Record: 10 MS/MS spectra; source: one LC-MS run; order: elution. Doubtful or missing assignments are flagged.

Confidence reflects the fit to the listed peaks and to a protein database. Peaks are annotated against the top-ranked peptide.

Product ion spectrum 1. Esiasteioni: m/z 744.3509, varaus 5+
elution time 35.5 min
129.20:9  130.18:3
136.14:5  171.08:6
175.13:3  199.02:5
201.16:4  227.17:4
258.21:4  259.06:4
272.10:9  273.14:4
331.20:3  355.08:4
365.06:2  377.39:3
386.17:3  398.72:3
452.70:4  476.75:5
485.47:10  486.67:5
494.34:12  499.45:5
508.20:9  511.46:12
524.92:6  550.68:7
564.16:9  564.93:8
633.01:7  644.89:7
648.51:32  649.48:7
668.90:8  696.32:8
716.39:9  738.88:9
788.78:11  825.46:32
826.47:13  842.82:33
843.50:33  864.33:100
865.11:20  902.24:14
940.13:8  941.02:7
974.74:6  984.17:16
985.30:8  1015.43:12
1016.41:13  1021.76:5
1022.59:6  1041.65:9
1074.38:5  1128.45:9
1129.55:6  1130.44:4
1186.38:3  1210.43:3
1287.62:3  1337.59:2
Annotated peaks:
y1+: 175.13
y6+: 564.16
y19++: 1074.38
y21+++: 788.78
b3+: 386.17
b7+: 902.24
b8+: 1015.43
b8++: 508.20
b9+: 1128.45
b11-NH3+: 1337.59
b11-H2O++: 668.90
y23+++ or b14++: 864.33
b9+ iso1: 1129.55
Candidate: KEKEEEELLPESERPEMLSEQEHM[Oxidation]SISGSSAR 75%; or KEKEEEELLPESERPEM[Oxidation]LSEQEHMSISGSSAR 15%

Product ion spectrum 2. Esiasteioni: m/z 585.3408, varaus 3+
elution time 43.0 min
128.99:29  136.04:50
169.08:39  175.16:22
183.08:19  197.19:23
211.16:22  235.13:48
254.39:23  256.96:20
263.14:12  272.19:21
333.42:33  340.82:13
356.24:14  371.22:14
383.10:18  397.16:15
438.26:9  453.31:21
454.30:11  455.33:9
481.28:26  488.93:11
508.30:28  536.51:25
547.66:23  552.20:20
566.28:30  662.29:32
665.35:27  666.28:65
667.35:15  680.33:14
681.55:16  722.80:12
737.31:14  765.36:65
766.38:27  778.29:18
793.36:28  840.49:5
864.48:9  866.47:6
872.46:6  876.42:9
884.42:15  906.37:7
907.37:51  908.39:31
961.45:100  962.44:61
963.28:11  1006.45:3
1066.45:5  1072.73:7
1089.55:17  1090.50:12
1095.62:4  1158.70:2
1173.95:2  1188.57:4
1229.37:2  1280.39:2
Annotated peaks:
y1+: 175.16
y2+: 272.19
y3+: 371.22
y4+: 508.30
y6+: 666.28
y7+: 765.36
y7++: 383.10
y8+: 864.48
y9+: 961.45
y9++: 481.28
y10+: 1089.55
y11+: 1188.57
y14++: 722.80
y16+++: 547.66
b2+: 211.16
b5+: 438.26
b6+: 566.28
b7+: 665.35
b8+: 793.36
b9-H2O+: 872.46
b12-NH3+: 1158.70
a2+: 183.08
b7++ or y6++: 333.42
b8++ or y11+++: 397.16
y6+ iso1: 667.35
y7+ iso1: 766.38
y9+ iso1: 962.44
y10+ iso1: 1090.50
Candidate: IPVGAQVQPVVSAHVPR 99%

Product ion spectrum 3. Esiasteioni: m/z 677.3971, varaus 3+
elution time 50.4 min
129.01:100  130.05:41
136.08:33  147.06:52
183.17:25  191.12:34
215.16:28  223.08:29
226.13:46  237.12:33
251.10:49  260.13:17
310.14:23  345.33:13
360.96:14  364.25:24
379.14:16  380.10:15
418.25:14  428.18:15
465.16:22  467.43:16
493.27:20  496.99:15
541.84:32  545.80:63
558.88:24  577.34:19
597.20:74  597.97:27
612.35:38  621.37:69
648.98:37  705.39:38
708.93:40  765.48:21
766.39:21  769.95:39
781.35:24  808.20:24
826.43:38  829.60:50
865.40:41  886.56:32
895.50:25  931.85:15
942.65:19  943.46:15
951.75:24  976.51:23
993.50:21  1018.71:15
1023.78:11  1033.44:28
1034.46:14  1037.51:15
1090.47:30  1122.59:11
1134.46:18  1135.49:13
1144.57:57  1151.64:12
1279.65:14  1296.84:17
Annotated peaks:
y1+: 147.06
y2+: 260.13
y11+: 1296.84
y11++: 648.98
y12++: 705.39
y13++: 769.95
y14++: 826.43
y15+++: 597.20
y16++: 951.75
b3+: 379.14
b5+: 621.37
b14++: 829.60
y1-H2O+: 129.01
b16++ or y16-H2O++: 942.65
Candidate: KIHIELPNEQARLDILK 99%

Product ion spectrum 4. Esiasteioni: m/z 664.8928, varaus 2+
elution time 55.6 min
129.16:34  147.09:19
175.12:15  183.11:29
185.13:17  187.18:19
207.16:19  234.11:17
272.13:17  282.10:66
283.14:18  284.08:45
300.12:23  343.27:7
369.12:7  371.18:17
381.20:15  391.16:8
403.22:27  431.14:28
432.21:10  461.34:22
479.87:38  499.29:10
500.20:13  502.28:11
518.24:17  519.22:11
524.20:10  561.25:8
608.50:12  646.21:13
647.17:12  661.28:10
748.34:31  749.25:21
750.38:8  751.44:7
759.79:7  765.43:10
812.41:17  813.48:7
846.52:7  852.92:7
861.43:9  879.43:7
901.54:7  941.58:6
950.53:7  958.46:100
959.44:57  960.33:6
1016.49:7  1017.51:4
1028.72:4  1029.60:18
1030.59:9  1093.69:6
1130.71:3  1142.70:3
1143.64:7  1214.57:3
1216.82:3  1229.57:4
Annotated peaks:
y1+: 147.09
y4+: 461.34
y6+: 661.28
y7+: 748.34
y8+: 861.43
y8++: 431.14
y9+: 958.46
y9++: 479.87
y10+: 1029.60
y11+: 1142.70
y12+: 1229.57
b2+: 187.18
b3+: 300.12
b4+: 371.18
y1-H2O+: 129.16
y9-NH3+: 941.58
b3-H2O+: 282.10
a3+: 272.13
a4+: 343.27
y9+ iso1: 959.44
y10+ iso1: 1030.59
Candidate: VSLAPISTVSNIK 99%

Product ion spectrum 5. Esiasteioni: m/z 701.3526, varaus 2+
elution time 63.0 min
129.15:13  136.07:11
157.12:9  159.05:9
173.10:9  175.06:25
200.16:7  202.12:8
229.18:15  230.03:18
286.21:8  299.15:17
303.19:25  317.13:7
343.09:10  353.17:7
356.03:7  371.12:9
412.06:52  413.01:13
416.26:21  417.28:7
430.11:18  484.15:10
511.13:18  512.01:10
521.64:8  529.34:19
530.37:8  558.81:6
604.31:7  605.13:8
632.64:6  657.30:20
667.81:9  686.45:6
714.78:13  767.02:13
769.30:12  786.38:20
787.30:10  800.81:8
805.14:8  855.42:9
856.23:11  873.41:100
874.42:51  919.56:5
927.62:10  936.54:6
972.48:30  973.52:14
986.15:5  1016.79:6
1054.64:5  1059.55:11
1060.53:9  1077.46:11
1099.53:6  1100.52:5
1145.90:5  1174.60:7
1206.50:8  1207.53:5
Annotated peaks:
y1+: 175.06
y2+: 303.19
y3+: 416.26
y4+: 529.34
y5+: 657.30
y6+: 786.38
y7+: 873.41
y8+: 972.48
y9+: 1059.55
b2+: 229.18
b3+: 343.09
b4+: 430.11
b10+: 1099.53
y1-H2O+: 157.12
y2-NH3+: 286.21
b4-H2O+: 412.06
b5-H2O+: 511.13
b8-NH3+: 856.23
y7-H2O+ or b8-H2O+: 855.42
y3+ iso1: 417.28
y6+ iso1: 787.30
y7+ iso1: 874.42
y8+ iso1: 973.52
y9+ iso1: 1060.53
b10+ iso1: 1100.52
Candidate: [Acetyl]-ADNSVSEQLLQR 99%

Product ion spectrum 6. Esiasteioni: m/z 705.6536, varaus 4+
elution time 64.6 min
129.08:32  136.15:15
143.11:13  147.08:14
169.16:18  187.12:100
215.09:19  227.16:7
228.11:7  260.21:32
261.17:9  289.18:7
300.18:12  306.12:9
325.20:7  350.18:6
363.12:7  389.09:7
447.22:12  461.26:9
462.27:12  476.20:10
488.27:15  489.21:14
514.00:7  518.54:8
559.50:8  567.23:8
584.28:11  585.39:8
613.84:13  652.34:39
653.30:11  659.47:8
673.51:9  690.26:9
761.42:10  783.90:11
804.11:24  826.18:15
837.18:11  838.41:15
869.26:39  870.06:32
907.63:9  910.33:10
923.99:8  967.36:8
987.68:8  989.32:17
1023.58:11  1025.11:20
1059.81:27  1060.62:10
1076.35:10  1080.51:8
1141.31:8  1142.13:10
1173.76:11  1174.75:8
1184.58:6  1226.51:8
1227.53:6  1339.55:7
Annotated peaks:
y1+: 147.08
y2+: 260.21
y5+: 559.50
y11+: 1226.51
y11++: 613.84
y12+: 1339.55
y15++: 826.18
y19++: 1059.81
y20++: 1141.31
y20+++: 761.42
y21+++: 804.11
y23+++: 869.26
b2+: 215.09
b17++: 987.68
y1-H2O+: 129.08
b9-NH3+: 1023.58
a2+: 187.12
immonium Y: 136.15
y11+ iso1: 1227.53
Candidate: TLPVKYPLKEVIVIHQDSEALADIK 98%

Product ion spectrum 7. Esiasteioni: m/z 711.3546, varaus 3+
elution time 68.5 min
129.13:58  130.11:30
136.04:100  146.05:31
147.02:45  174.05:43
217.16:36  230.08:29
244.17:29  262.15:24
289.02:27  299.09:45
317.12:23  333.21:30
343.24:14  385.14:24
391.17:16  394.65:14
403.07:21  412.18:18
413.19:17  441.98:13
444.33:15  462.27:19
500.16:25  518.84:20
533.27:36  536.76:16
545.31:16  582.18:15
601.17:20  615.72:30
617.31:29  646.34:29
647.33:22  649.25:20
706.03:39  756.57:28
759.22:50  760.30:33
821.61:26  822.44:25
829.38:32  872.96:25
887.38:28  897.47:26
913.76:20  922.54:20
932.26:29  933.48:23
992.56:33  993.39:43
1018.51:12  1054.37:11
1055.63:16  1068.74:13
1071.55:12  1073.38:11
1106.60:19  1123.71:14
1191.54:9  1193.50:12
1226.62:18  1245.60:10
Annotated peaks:
y1+: 147.02
y2+: 262.15
y3+: 333.21
y4+: 462.27
y5+: 533.27
y6+: 646.34
y7+: 759.22
y8+: 887.38
y10+: 1071.55
y10++: 536.76
y17++: 922.54
y17+++: 615.72
b1+: 174.05
b2+: 289.02
b3+: 403.07
b8+: 932.26
b11+: 1245.60
b18++: 993.39
y1-H2O+: 129.13
b3-H2O+: 385.14
a1+: 146.05
y8++ or y4-H2O+: 444.33
Candidate: [Acetyl]-MDNSGKEKEALQLLAEADK 99%

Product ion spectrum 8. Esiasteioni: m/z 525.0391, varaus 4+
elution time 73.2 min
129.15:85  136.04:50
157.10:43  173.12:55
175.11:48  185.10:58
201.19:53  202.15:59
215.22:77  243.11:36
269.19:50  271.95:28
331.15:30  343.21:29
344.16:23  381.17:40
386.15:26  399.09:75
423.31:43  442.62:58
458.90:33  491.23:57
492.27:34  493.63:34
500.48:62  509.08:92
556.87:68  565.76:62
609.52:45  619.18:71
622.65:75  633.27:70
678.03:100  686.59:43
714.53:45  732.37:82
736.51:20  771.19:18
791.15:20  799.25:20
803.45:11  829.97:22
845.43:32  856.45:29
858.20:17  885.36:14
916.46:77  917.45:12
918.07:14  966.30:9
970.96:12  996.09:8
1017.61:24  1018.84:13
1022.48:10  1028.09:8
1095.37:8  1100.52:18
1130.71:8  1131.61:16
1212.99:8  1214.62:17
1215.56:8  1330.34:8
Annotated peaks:
y1+: 175.11
y5++: 343.21
y10+: 1214.62
y16+++: 609.52
y17+++: 633.27
b2+: 201.19
b8++: 386.15
b9++: 442.62
y1-H2O+: 157.10
a2+: 173.12
y10+ iso1: 1215.56
Candidate: AEALGTKVIDEDGLFHLIR 95%

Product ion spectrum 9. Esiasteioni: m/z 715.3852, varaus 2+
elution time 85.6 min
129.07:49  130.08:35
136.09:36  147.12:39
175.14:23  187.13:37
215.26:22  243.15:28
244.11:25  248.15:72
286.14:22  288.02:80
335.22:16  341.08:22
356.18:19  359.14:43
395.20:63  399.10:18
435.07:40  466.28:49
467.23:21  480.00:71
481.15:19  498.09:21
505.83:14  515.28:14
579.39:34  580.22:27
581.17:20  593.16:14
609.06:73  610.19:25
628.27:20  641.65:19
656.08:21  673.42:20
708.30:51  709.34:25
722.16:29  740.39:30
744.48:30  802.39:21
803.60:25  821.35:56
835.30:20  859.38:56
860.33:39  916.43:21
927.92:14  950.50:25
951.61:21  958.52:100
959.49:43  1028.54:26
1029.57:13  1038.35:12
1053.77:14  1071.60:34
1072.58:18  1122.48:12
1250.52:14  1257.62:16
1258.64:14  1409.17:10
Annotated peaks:
y1+: 175.14
y6+: 673.42
y7+: 744.48
y8+: 859.38
y9+: 958.52
y9++: 480.00
y10+: 1071.60
y12+: 1257.62
b4+: 359.14
b4-H2O+: 341.08
b11-NH3+: 1038.35
b3+ or y2+: 288.02
y8+ iso1: 860.33
y9+ iso1: 959.49
y10+ iso1: 1072.58
y12+ iso1: 1258.64
Candidate: TADAIVDAALNSLR 98%

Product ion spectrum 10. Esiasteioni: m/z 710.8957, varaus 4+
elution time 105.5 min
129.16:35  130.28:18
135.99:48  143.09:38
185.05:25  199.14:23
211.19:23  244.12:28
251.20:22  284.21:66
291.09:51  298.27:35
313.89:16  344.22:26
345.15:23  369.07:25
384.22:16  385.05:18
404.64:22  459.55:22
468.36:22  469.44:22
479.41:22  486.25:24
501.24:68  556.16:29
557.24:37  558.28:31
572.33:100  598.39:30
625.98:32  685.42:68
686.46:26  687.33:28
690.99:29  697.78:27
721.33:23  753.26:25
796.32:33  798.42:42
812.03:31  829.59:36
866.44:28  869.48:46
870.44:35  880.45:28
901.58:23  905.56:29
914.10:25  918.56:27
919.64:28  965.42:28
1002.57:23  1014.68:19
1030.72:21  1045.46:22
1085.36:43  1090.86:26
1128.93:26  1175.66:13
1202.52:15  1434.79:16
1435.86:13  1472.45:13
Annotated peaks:
y3+: 291.09
y5+: 501.24
y5++: 251.20
y6+: 572.33
y7+: 685.42
y8+: 798.42
y9+: 869.48
y20++: 1085.36
y21++: 1128.93
b3+: 284.21
b16++: 880.45
y17-H2O++: 866.44
b11-NH3+: 1202.52
a2+: 143.09
a5+: 486.25
immonium Y: 135.99
y7+ iso1: 686.46
Candidate: GILVMASQYQQPAEKDLVAILAPLSGK 90%

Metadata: Species sampled: Xenopus laevis. Conditions of this sample: material: egg extract; extract: biotinylated H3.3 N-terminal tail peptide pull-down, streptavidin beads. Digestion of the proteins employed trypsin. The instrument was Orbitrap Fusion, and the fragmentation method was HCD. The fragment scans are low resolution (about ±0.5 m/z).